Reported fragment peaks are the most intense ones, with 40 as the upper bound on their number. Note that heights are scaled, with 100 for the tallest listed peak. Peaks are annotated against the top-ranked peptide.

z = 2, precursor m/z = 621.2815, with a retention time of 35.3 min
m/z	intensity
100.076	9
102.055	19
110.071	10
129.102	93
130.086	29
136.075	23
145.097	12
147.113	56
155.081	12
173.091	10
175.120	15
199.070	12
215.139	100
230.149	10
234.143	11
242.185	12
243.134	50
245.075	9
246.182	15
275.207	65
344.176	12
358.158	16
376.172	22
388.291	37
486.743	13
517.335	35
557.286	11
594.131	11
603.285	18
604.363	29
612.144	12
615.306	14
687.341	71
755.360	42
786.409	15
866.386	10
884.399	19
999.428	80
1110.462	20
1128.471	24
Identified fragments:
- E immonium, 102.06
- y(1)-H2O+, 129.10
- y(1)-NH3+, 130.09
- y(1)+, 147.11
- a(2)+, 215.14
- internal-LK, 242.19
- b(2)+, 243.13
- internal-ED, 245.08
- y(2)+, 275.21
- b(3)+, 358.16
- y(3)+, 388.29
- y(4)+, 517.34
- y(5)+, 604.36
- y(6)+, 755.36
- y(7)-H2O+, 866.39
- y(7)+, 884.40
- y(8)+, 999.43
- y(9)-H2O+, 1110.46
- y(9)+, 1128.47
Assignment: LEDEC[Trioxidation]SELKK (90%)
Error: -0.7 ppm
Matched intensity: 69%
Neutral mass: 1240.548 Da

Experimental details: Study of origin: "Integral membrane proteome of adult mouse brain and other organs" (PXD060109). The origin of the sample is Mus musculus. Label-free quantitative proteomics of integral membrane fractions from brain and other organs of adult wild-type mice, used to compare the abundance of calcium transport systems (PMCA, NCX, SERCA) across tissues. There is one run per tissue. Recorded for this sample: genotype: wild type; material: skeletal muscle; extract: integral membrane fraction (carbonate-extracted); time: adult. The digestion used trypsin.